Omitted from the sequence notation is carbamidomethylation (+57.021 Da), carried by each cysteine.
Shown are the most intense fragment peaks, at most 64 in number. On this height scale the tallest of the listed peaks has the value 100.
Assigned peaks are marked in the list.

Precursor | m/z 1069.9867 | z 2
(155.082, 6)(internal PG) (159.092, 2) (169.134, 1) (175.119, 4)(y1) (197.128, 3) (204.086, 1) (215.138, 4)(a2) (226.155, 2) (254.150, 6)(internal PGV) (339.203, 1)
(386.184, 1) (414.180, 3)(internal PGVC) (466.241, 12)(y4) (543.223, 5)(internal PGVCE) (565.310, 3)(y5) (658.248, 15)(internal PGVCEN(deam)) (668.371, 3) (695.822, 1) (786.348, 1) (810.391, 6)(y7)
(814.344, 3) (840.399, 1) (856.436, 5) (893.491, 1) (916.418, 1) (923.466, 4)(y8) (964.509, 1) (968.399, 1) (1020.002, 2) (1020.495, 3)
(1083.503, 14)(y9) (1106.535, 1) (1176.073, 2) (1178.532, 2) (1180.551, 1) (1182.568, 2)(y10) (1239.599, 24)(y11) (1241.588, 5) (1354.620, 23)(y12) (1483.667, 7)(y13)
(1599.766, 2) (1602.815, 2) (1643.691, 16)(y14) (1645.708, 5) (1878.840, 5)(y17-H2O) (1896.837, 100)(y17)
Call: EIPGVCEN(deam)GVCINMVGSFR (prob. 99%)
Formula: C89H143N25O30S3 | Theoretical neutral mass: 2137.9595 Da | Cleavages seen: 12 of 18 | From protein: Fibrillin-1 (FBN1, P35555) | Species: Homo sapiens | Neutral mass: 2137.959 Da | Residues the ladder does not order: E1-I2, P3-V5, N13-M14, G16-F18

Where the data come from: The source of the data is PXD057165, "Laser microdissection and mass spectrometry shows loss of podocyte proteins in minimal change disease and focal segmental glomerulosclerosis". The sample originates from Homo sapiens. Sample details: material: kidney glomeruli (laser-microdissected, FFPE biopsy); clinical group: membranous nephropathy. The protease used was trypsin. Instrument: Q Exactive.